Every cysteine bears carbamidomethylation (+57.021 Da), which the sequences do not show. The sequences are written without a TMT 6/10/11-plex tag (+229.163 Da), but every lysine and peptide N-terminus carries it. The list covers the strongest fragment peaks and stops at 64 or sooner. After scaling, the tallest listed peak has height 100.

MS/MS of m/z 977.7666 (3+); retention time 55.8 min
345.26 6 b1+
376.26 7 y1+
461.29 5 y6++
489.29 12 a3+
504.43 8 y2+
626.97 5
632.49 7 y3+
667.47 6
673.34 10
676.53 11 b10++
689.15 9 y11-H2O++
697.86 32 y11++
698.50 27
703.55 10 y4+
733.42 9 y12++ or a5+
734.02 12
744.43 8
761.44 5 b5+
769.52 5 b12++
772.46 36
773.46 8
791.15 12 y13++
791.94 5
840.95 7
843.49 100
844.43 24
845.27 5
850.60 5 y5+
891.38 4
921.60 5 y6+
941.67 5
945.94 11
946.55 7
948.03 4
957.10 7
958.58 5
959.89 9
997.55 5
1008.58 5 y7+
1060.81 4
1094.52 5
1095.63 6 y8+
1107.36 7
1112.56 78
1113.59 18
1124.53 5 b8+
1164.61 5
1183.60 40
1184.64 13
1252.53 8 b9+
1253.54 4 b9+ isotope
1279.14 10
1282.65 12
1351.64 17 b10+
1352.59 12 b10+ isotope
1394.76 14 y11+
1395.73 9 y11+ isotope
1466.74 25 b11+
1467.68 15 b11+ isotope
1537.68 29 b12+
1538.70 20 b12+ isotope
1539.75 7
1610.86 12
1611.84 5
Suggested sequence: DDGEDSEM(ox)QVDAPSDSSAM(ox)AQQK (firm, 99%)
Modifications: oxidation on M8 and oxidation on M19 | Formula: C110[13C]8H189N29[15N]2O51S2 | Calculated monoisotopic mass: 2930.2799 Da | Mass error: -0.7 ppm | Explained intensity: 38% | Bond coverage: 15 of 22 | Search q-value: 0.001 | Species: Mus musculus

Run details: The sample analysed here came from Mus musculus. Digestion of the proteins employed trypsin. Instrument: Orbitrap Fusion Lumos (fragmentation by CID). MS2 resolution: low (0.5 m/z tolerance).